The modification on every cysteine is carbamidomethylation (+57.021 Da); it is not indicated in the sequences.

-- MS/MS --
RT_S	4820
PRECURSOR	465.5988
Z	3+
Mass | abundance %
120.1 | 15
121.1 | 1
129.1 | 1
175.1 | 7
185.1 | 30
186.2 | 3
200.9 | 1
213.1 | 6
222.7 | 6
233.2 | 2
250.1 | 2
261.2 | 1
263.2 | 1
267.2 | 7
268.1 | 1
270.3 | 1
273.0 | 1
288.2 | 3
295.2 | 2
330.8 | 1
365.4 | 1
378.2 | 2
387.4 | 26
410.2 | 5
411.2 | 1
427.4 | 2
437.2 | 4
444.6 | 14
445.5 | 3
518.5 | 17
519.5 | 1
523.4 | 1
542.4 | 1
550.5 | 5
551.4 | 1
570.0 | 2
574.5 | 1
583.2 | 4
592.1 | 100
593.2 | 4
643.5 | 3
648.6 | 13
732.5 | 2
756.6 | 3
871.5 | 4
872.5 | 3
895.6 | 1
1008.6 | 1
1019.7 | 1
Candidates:
- VIFFDLTDRLR, 99%
Chemical formula: C65H103N17O17
Theoretical neutral mass: 1393.7718 Da
Error: +2.0 ppm
Matched intensity: 77%
Cleavages seen: 7 of 10
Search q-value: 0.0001
Order not fixed by the main ion series: F4-D5, L6-D8
Explained peaks: {"120.1": "Imm-F", "175.1": "y1", "185.1": "a2", "213.1": "b2", "222.7": "y3++", "288.2": "y2", "378.2": "y6-H2O++", "387.4": "y6++", "444.6": "y7++ or y3", "518.5": "y8++", "592.1": "y9++", "648.6": "y10++", "871.5": "y7-NH3", "872.5": "y7-NH3 iso1"}

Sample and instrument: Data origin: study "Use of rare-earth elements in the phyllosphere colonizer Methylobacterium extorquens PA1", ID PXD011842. The sample derives from Methylorubrum extorquens PA1. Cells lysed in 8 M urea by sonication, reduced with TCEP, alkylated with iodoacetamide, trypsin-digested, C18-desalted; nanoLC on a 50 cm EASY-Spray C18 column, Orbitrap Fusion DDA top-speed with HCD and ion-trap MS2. Experimental condition: strain: PA1; material: bacterial cells. Enzymatic digestion was performed using trypsin. The instrument was Orbitrap Fusion, and the fragmentation method was HCD. Fragments were measured at unit resolution, so match them within 0.5 m/z.